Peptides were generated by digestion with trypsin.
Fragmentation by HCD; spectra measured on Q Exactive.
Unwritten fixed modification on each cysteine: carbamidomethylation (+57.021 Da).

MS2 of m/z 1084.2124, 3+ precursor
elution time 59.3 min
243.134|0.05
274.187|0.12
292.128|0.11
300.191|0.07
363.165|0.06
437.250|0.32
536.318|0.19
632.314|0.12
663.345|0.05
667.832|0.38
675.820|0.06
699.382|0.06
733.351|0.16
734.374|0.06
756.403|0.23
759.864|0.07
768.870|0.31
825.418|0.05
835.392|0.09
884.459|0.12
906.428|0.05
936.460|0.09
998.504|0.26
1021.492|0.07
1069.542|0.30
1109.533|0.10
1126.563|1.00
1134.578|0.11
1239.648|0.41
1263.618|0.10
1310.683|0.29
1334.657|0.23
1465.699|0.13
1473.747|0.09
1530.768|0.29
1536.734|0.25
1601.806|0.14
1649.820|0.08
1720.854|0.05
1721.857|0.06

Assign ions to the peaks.
274.187 = y2 +VR, 437.250 = y3 +Y, 536.318 = y4 +V, 699.382 = y5 +Y, 756.403 = y6 +G, 884.459 = y7 +Q, 998.504 = y8 +N, 1069.542 = y9 +A, 1126.563 = y10 +G, 1239.648 = y11 +I, 1310.683 = y12 +A, 1473.747 = y13 +Y, 1530.768 = y14 +G, 1601.806 = y15 +A, 300.191 = b3 +SVL, 835.392 = b8, 1021.492 = b10 +SV, 1134.578 = b11 +I, 1263.618 = b12 +E, 632.314 = b12 2+, 1334.657 = b13 +A, 667.832 = b13 2+, 1465.699 = b14 +M, 733.351 = b14 2+, 1536.734 = b15 +A, 768.870 = b15 2+, 1649.820 = b16 +I, 825.418 = b16 2+, 1720.854 = b17 +A, 1109.533 = y10-NH3, 759.864 = b15-H2O 2+, 243.134 = int LE, 292.128 = int AGY, 363.165 = int AGYA, 663.345 = int PHSVIE, 1721.857 = b17 iso1

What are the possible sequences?
SVLEGDPHSVIEAMAIAGYAIGANQGYVYVR (high, 99%)

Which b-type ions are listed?
b3, b8, b10, b11, b12, b13, b14, b15, b16 and b17.